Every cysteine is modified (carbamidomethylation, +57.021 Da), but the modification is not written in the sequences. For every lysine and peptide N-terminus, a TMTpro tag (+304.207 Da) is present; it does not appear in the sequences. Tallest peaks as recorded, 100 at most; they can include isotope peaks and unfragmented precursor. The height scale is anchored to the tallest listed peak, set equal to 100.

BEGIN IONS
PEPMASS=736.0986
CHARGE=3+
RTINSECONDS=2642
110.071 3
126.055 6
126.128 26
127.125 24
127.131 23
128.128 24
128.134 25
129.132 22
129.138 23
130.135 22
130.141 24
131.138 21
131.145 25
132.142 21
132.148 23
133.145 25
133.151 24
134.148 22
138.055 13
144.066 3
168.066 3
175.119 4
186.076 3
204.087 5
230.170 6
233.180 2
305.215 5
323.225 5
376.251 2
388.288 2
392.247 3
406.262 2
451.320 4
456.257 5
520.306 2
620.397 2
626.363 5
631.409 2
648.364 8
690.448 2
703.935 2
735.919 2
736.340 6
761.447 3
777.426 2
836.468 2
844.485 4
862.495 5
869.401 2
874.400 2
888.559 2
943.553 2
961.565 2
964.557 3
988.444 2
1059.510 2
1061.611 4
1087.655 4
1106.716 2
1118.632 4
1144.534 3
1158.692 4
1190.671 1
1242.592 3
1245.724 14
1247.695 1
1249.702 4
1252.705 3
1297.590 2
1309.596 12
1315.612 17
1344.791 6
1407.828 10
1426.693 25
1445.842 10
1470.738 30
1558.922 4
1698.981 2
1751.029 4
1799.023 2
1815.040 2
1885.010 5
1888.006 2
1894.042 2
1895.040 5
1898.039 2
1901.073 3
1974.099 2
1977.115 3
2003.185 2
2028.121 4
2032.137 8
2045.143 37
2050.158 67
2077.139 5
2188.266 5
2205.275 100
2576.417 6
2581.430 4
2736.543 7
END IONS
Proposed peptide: SQQLTVSAAQKPRPS (prob. 0.99)
Modified residues: only the fixed ones; Molecular formula: C83[13C]14H166N24[15N]4O29; Monoisotopic mass: 2205.2727 Da; Share of listed intensity explained: 49%; Backbone bonds with an ion: 11 of 14; Species: Rattus norvegicus; Cleavage: one end was not made by the enzyme
Fragment ions:
- 126.128: reporter ion
- 127.125: reporter ion
- 127.131: reporter ion
- 128.128: reporter ion
- 128.134: reporter ion
- 129.132: reporter ion
- 129.138: reporter ion
- 130.135: reporter ion
- 130.141: reporter ion
- 131.138: reporter ion
- 131.145: reporter ion
- 132.142: reporter ion
- 132.148: reporter ion
- 133.145: reporter ion
- 133.151: reporter ion
- 134.148: reporter ion
- 305.215: intact tag
- 392.247: b1
- 456.257: y4
- 520.306: b2
- 648.364: b3
- 761.447: b4
- 844.485: b5-H2O
- 862.495: b5
- 888.559: y5
- 943.553: b6-H2O
- 961.565: b6
- 1087.655: y7
- 1158.692: y8
- 1190.671: b9
- 1245.724: y9
- 1344.791: y10
- 1445.842: y11
- 1558.922: y12
- 1751.029: b11
- 1815.040: y14

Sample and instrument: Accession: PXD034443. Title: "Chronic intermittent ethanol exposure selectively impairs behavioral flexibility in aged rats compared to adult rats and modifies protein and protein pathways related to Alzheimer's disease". The sample originates from Rattus norvegicus. Peptides were produced with trypsin as the protease. The data come from Q Exactive HF.